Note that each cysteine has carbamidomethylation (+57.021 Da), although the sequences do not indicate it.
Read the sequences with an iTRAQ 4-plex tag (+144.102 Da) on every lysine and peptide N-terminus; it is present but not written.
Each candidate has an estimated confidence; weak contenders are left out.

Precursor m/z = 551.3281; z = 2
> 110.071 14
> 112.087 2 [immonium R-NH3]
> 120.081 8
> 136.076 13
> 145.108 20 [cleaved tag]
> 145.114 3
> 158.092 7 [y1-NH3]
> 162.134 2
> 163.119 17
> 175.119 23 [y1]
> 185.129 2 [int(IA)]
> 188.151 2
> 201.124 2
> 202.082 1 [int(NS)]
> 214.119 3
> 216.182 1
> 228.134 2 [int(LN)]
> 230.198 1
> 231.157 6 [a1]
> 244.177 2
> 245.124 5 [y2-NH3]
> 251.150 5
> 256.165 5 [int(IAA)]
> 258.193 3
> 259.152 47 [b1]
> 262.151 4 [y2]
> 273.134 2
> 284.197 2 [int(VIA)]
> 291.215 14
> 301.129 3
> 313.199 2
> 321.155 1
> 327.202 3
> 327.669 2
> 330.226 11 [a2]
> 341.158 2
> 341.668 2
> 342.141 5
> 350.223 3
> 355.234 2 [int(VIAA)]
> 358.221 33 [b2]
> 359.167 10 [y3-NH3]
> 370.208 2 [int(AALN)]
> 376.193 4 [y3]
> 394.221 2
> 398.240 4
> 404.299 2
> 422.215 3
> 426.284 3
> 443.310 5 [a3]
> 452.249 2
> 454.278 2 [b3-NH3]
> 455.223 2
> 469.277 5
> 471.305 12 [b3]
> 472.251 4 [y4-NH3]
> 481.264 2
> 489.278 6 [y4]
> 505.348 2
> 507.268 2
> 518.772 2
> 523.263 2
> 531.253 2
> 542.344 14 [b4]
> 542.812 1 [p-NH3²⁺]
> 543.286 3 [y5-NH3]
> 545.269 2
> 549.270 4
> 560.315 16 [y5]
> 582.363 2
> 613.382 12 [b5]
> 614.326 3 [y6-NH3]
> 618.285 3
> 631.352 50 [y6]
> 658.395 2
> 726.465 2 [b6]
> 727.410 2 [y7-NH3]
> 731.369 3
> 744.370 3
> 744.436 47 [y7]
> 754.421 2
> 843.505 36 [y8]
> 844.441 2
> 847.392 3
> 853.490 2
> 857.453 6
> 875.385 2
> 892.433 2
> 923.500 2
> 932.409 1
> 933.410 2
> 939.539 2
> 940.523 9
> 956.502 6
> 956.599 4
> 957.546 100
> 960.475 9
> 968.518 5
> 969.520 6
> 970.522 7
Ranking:
1. NVIAALNSR: near certain, 99%
Chemical formula: C44[13C]3H84N15[15N]O14
Theoretical neutral mass: 1100.6424 Da
Intensity explained: 54%
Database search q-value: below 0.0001
Protein: ER membrane protein complex subunit 1 (Emc1, Q8C7X2)
Neutral mass: 1100.642 Da
Residues whose order the peaks leave open: none

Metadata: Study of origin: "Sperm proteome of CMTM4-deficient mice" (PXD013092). The biological source of the sample is Mus musculus. Recorded for this sample: material: sperm; itraq mix: Cmtm4 knockout and wild type. The sample was digested using trypsin. Tandem mass spectra were obtained on Q Exactive.